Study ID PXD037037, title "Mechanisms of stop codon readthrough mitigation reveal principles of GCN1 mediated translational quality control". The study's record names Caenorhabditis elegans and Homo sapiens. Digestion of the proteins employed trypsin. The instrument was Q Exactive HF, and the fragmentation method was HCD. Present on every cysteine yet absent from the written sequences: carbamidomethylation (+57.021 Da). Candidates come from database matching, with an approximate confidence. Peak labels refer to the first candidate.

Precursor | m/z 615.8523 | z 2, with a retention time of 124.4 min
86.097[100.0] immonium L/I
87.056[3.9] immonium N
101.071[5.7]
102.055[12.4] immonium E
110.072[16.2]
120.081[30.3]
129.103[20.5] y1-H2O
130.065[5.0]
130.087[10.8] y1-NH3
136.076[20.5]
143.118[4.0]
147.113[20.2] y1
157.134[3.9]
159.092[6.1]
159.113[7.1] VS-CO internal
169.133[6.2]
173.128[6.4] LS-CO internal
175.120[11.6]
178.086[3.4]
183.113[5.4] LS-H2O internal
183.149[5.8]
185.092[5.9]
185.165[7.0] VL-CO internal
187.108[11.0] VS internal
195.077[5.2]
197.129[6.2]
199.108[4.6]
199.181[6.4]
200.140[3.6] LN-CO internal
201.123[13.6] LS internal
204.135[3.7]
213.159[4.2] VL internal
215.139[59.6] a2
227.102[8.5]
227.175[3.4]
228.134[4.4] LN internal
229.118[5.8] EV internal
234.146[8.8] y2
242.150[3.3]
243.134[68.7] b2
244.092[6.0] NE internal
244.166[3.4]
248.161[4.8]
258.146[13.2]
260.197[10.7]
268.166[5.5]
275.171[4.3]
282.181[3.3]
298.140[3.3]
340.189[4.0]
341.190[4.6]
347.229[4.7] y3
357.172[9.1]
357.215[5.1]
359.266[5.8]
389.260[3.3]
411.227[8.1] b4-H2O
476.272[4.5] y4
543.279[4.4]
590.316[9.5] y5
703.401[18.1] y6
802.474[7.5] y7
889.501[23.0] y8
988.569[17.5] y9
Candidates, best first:
#1 LEVSVLNELSK [99%]
Modifications: none
Calculated mass: 1229.6867 Da
Explained intensity: 65%
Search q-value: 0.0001
Measured neutral mass: 1229.690 Da